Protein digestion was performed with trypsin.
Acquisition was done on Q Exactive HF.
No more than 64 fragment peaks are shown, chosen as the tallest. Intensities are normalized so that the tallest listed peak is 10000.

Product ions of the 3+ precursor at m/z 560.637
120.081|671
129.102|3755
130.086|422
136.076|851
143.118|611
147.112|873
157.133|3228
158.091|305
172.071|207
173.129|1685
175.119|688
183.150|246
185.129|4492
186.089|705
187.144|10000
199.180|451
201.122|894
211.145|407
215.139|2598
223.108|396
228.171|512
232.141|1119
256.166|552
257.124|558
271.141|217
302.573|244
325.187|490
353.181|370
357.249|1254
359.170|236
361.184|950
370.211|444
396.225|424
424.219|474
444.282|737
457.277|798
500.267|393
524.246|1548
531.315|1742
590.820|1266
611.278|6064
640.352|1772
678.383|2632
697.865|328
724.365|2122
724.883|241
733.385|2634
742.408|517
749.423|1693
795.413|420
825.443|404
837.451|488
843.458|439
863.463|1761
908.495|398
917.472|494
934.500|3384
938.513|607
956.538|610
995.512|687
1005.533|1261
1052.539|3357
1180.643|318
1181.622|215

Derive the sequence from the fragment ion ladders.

Taking the precursor at m/z 560.637 with its charge of 3+, we get a neutral mass of 1678.889 Da.

y series, C-terminal residue first, counted from water plus a proton (19.018):
y1 175.119: +156.101 = R
y2 232.141: +57.022 = G
y3 361.184: +129.043 = E
y4 524.246: +163.062 = Y
y5 611.278: +87.032 = S
y6 724.365: +113.087 = L/I
y7 837.451: +113.086 = L/I
y9 995.512: +158.061 = perhaps A + S, or G + T (order unknown)
y10 1052.539: +57.027 = G
y11 1180.643: +128.104 = K
Step from the final y ion to the whole peptide (MH+): 499.25 = residues not identified by this step

b ladder, read from the N-terminal end, beginning with a proton (1.007):
b2 215.139: +214.132 = perhaps L/I + T (order unknown)
b(n) 500.267: +285.128 = perhaps E + R, or V + W (order unknown)
b(n) 742.408: +242.141 = perhaps E + L/I, or K + N (order unknown)
b(n) 843.458: +101.050 = T
b(n) 956.538: +113.080 = L/I

b 742.408 plus y 995.512 differs from the neutral mass plus two protons by 57.02 = G

Partial sequence: <214.132><285.128>KGGTLLSYEGR. L stands for leucine or isoleucine, which have the same mass.

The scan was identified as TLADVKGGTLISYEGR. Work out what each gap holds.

- TL: calculated 214.132, observed 214.132
- ADV: calculated 285.132, observed 285.128
Whole peptide: calculated 1678.889 Da, measured 1678.889.

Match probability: 99%
Ions assigned:
| m/z | ion |
|---|---|
| 136.076 | imm Y |
| 157.133 | internal LA-CO |
| 158.091 | y(1)-NH3 |
| 173.129 | internal IS-CO |
| 175.119 | y(1) |
| 185.129 | internal LA |
| 187.144 | a(2) |
| 201.122 | internal IS |
| 215.139 | b(2) |
| 228.171 | internal VK |
| 232.141 | y(2) |
| 361.184 | y(3) |
| 500.267 | b(5) |
| 524.246 | y(4) |
| 590.820 | y(11)(2+) |
| 611.278 | y(5) |
| 640.352 | y(12)(2+) |
| 697.865 | y(13)(2+) |
| 724.365 | y(6) |
| 724.883 | b(14)(2+) |
| 733.385 | y(14)(2+) |
| 742.408 | b(8) |
| 825.443 | b(9)-H2O |
| 837.451 | y(7) |
| 843.458 | b(9) |
| 956.538 | b(10) |
| 995.512 | y(9) |
| 1052.539 | y(10) |
| 1180.643 | y(11) |